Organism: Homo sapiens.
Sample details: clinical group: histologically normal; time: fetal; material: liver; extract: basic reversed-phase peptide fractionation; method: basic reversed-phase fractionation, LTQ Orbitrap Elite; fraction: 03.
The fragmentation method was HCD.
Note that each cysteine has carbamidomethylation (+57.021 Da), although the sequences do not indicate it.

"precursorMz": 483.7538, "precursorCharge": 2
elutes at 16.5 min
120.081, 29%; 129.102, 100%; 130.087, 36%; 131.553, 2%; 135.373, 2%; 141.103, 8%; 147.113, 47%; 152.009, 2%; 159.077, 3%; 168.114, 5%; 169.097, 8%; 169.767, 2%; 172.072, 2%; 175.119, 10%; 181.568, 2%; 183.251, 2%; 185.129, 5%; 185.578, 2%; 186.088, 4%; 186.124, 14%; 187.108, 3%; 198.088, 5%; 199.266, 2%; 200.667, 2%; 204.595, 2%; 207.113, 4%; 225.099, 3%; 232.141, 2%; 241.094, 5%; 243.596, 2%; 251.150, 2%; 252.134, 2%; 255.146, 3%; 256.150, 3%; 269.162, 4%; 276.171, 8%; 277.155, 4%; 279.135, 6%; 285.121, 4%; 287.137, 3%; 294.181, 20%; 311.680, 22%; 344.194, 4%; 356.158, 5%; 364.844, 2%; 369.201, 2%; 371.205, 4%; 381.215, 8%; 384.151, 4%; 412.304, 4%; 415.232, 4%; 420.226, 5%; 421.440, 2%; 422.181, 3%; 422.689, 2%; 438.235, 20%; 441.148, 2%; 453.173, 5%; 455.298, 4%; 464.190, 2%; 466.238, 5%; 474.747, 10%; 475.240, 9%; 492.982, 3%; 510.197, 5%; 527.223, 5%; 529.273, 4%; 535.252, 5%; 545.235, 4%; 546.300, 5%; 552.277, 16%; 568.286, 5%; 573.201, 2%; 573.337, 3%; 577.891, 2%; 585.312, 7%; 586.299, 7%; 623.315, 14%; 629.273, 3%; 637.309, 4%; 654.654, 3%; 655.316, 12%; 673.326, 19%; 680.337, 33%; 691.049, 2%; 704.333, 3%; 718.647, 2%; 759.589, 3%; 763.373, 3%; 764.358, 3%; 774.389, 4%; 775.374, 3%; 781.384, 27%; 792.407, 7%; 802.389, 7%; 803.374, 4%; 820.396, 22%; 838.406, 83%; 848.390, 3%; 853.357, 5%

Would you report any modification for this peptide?
No, nothing to report.

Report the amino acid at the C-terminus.
K, lysine.

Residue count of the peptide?
Residue count: 10.

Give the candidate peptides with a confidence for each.
KGTGANGSFK - 0.99

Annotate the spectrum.
m/z 147.11: y1
m/z 294.18: y2
m/z 381.22: y3
m/z 438.24: y4
m/z 552.28: y5
m/z 623.32: y6
m/z 680.34: y7
m/z 781.38: y8
m/z 838.41: y9
m/z 186.12: b2
m/z 344.19: b4
m/z 415.23: b5
m/z 529.27: b6
m/z 586.30: b7
m/z 673.33: b8
m/z 820.40: b9
m/z 129.10: y1-18
m/z 130.09: y1-17
m/z 276.17: y2-18
m/z 277.16: y2-17
m/z 420.23: y4-18
m/z 535.25: y5-17
m/z 763.37: y8-18
m/z 764.36: y8-17
m/z 168.11: b2-18
m/z 169.10: b2-17
m/z 269.16: b3-18
m/z 568.29: b7-18
m/z 655.32: b8-18
m/z 802.39: b9-18
m/z 803.37: b9-17
m/z 474.75: precursor-18(2+)
m/z 475.24: precursor-17(2+)
m/z 159.08: internal-GT
m/z 172.07: internal-NG
m/z 186.09: internal-AN
m/z 287.14: internal-GTGA
m/z 120.08: Imm-F